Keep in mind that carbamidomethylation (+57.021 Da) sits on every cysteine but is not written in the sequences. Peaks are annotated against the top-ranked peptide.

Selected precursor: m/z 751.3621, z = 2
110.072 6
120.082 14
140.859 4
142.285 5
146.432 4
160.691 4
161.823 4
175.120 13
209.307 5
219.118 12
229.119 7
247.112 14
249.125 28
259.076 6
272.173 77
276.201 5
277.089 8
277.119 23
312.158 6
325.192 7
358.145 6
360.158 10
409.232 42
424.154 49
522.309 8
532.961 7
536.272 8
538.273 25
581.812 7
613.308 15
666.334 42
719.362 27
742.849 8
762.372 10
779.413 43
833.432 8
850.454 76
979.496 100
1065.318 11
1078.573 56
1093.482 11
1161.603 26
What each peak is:
110.07,imm(H)
120.08,imm(F)
175.12,y1
219.12,int M(ox)V-CO
229.12,int VE
247.11,int M(ox)V
249.13,a2
272.17,y2
277.12,b2
360.16,b3-CH4SO
409.23,y3
424.15,b3
538.27,y4
613.31,y10++
666.33,y5
719.36,precursor-CH4SO++
742.85,precursor-NH3++
779.41,y6
833.43,y7-NH3
850.45,y7
979.50,y8
1078.57,y9
1093.48,b9
1161.60,y10-CH4SO
Putative peptide: FEM(ox)VEALQEHPR (prob. 0.99)
Elemental formula: C65H100N18O21S | Calculated monoisotopic mass: 1500.7031 Da | Error: +4.3 ppm | Matched intensity: 86% | Cleavages seen: 10 of 11 | Protein: LLGL scribble cell polarity complex component 2 (LLGL2, Q6P1M3) | Residues: 188-199 | Neutral mass: 1500.710 Da | Residues whose order the peaks leave open: F1-E2

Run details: This one is from Homo sapiens. Fragmentation | HCD.